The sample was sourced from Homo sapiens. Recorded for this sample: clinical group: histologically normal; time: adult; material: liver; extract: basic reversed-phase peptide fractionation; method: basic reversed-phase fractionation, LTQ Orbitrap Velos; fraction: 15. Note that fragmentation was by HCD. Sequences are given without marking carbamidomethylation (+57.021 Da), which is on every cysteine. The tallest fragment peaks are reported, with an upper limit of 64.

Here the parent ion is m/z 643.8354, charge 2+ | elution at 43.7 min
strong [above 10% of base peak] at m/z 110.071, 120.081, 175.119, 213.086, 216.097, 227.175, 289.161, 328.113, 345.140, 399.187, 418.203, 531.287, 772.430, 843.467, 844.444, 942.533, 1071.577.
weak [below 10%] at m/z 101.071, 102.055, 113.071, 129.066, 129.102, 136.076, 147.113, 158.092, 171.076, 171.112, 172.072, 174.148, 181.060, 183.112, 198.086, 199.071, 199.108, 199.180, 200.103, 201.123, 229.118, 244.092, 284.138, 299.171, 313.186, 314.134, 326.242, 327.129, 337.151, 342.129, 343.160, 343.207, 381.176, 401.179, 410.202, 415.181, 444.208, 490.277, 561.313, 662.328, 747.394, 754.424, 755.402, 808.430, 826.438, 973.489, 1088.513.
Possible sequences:
#1 TNEVAQLIQ[+0.9840]GGR: firm, 99%
Chemical formula: C53H91N17O20
Precursor mass error: -5.0 ppm
Matched intensity: 68%
Bonds covered: 8 of 11
From protein: Mitochondrial pyruvate carrier 1 (MPC1, Q9Y5U8)
Location: 86-97
Protein's organism: Homo sapiens
Observed mass: 1285.656 Da
Residues the ladder does not order: T1-N2, Q6-L7
Explained peaks: 175.119: y1, 289.161: y3, 418.203: y4, 531.287: y5, 772.430: y7, 843.467: y8, 942.533: y9, 1071.577: y10, 216.097: b2, 345.140: b3, 444.208: b4, 158.092: y1-NH3, 401.179: y4-NH3, 755.402: y7-NH3, 826.438: y8-NH3, 198.086: b2-H2O, 199.071: b2-NH3, 327.129: b3-H2O, 328.113: b3-NH3, 171.112: int. VA, 199.180: int. LI-CO, 200.103: int. AQ, 201.123: int. EV-CO, 227.175: int. LI, 229.118: int. EV, 244.092: int. NE, 299.171: int. VAQ, 313.186: int. AQL, 343.160: int. NEV, 101.071: immonium Q, 102.055: immonium E